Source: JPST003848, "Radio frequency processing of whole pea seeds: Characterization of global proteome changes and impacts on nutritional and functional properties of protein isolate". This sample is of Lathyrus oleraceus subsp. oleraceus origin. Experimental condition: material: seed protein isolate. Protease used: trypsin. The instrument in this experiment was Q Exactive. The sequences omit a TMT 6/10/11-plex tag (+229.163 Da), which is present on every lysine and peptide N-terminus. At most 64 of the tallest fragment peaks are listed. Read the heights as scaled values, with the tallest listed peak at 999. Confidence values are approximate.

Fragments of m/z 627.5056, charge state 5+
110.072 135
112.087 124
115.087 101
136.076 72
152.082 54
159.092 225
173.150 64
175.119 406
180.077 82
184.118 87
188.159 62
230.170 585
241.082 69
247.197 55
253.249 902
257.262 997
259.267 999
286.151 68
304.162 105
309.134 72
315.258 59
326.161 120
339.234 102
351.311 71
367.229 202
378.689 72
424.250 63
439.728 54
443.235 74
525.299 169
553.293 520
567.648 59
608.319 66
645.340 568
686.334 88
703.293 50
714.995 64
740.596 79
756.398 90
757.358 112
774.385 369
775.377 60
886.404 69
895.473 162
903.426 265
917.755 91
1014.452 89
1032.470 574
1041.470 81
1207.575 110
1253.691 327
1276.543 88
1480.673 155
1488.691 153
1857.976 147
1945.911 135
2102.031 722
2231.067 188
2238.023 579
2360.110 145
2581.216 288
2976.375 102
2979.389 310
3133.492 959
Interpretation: HGEWRPSYEKEEDEEEGQRER (high)
Molecular formula: C127[13C]8H203N37[15N]2O47 | Share of listed intensity explained: 56% | Bonds covered: 13 of 20 | Neutral mass: 3132.492 Da
Ion assignments: 175.119 is y1, 304.162 is y2, 645.340 is y5, 774.385 is y6, 903.426 is y7, 1032.470 is y8, 1276.543 is y10, 703.293 is y11^2+, 2581.216 is y18, 367.229 is b1, 184.118 is b1^2+, 424.250 is b2, 553.293 is b3, 895.473 is b5, 686.334 is b9^2+, 1857.976 is b11, 2102.031 is b13, 2231.067 is b14, 2360.110 is b15, 286.151 is y2-H2O, 443.235 is y3-NH3, 757.358 is y6-NH3, 378.689 is y6-H2O^2+, 886.404 is y7-NH3, 1014.452 is y8-H2O, 439.728 is b5-NH3^2+, 339.234 is a1, 525.299 is a3, 3133.492 is precursor, 110.072 is immonium H, 112.087 is immonium R-NH3, 136.076 is immonium Y, 159.092 is immonium W, 230.170 is whole tag